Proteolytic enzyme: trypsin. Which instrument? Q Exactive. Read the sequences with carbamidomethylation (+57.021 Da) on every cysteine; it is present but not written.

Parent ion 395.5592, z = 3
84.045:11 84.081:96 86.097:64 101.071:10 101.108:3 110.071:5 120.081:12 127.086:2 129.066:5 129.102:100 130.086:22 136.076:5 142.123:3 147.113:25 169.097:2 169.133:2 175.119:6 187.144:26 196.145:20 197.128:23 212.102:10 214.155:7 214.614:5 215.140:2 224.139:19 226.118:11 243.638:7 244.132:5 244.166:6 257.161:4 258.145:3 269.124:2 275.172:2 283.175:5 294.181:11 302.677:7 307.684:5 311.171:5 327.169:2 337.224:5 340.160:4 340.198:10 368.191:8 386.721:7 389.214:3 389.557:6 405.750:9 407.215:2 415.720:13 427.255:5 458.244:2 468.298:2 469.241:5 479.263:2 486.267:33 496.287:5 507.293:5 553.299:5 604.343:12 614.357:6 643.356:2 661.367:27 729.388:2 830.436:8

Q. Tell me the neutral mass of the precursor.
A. A neutral mass of 1183.656 Da follows from (m/z − 1.00728) × 3.

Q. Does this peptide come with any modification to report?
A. No, none.

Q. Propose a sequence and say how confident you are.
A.
1. QLITDKPNQK - 0.99

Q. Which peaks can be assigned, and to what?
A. 147.11 -> y1; 275.17 -> y2; 389.21 -> y3; 486.27 -> y4; 243.64 -> y4++; 614.36 -> y5; 307.68 -> y5++; 729.39 -> y6; 830.44 -> y7; 415.72 -> y7++; 129.10 -> y1-H2O; 130.09 -> y1-NH3; 257.16 -> y2-H2O; 258.15 -> y2-NH3; 469.24 -> y4-NH3; 224.14 -> b2-H2O; 337.22 -> b3-H2O; 553.30 -> b5-H2O; 101.07 -> a1; 214.16 -> a2; 389.56 -> prec-H2O+++; 340.16 -> PNQ internal; 84.05 -> immonium Q-NH3; 84.08 -> immonium K-NH3; 86.10 -> immonium L/I; 101.11 -> immonium K
Apparently also in the isolation window: KGPGGVFK, 2+, precursor 395.23. Ions: 283.18 -> b3; 294.18 -> y2; 340.20 -> b4; 496.29 -> b6; 507.29 -> y5; 604.34 -> y6; 643.36 -> b7; 661.37 -> y7